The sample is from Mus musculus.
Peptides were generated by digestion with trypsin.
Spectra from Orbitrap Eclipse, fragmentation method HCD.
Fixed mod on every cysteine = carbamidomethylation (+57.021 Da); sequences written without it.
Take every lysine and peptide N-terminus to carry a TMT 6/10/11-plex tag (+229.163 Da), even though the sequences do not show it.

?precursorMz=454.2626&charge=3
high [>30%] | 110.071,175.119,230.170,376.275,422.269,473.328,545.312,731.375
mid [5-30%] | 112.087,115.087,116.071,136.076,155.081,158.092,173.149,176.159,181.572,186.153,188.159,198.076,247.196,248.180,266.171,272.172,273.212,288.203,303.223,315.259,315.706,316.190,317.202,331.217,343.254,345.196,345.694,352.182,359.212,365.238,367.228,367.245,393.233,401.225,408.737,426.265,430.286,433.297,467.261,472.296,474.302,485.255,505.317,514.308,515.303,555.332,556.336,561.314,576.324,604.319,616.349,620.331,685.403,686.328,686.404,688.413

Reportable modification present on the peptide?
No, none to report.

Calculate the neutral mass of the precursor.
From (m/z − 1.00728) × 3 we get 1359.766 Da.

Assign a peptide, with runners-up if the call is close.
1. TVDADVLSRR (prob. 0.99)

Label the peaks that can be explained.
230.170: whole tag, 175.119: y1, 545.312: b3, 731.375: b5, 315.706: y5++, 331.217: b1, 514.308: y4-NH3, 430.286: b2, 158.092: y1-NH3, 401.225: y3-NH3, 616.349: b4, 112.087: imm R-NH3, 408.737: y7++, 303.223: a1, 266.171: y4++

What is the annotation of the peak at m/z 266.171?
m/z 266.171 = y4++; the last 4 residues (LSRR), charge 2+.